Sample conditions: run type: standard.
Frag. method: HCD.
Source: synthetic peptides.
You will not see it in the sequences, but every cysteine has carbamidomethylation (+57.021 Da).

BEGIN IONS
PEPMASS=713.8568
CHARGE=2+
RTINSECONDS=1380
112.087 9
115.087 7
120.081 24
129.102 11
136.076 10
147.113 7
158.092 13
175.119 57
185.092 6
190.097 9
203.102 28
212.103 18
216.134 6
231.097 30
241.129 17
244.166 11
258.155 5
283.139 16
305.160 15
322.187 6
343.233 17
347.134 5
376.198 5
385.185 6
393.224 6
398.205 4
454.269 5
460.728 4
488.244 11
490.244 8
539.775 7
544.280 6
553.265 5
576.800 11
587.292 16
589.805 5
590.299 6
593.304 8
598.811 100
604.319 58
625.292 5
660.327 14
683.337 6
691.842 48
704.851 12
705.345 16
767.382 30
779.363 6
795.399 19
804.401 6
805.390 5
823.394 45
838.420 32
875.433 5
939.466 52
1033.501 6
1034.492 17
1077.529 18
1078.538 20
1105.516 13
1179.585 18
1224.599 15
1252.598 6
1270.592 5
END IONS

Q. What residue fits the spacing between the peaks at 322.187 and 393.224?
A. Gap of 71.037 observed, consistent with residue mass 71.037 for alanine (A).

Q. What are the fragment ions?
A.
* 175.119 = y1 +R
* 322.187 = y2 +F
* 393.224 = y3 +A
* 604.319 = y5 +PN
* 767.382 = y6 +Y
* 838.420 = y7 +A
* 939.466 = y8 +T
* 598.811 = y10^2+ +TR
* 231.097 = b2 +TE
* 488.244 = b4 +TR
* 660.327 = b6 +TA
* 823.394 = b7 +Y
* 460.728 = b8^2+ +P
* 1034.492 = b9 +N
* 1105.516 = b10 +A
* 553.265 = b10^2+
* 1252.598 = b11 +F
* 158.092 = y1-17
* 305.160 = y2-17
* 376.198 = y3-17
* 490.244 = y4-17
* 587.292 = y5-17
* 1078.538 = y9-17
* 539.775 = y9-17^2+
* 1179.585 = y10-17
* 589.805 = y10-18^2+
* 590.299 = y10-17^2+
* 805.390 = b7-18
* 203.102 = a2
* 795.399 = a7
* 1077.529 = a10
* 1224.599 = a11
* 704.851 = p-18^2+
* 705.345 = p-17^2+
* 212.103 = internal PN
* 258.155 = internal TR
* 283.139 = internal PNA
* 112.087 = immonium R-17
* 120.081 = immonium F
* 136.076 = immonium Y

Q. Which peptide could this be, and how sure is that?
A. TETRTAYPNAFR (0.99)

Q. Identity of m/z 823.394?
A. m/z 823.394 is labelled b7, which refers to the first 7 residues (TETRTAY), charge 1+.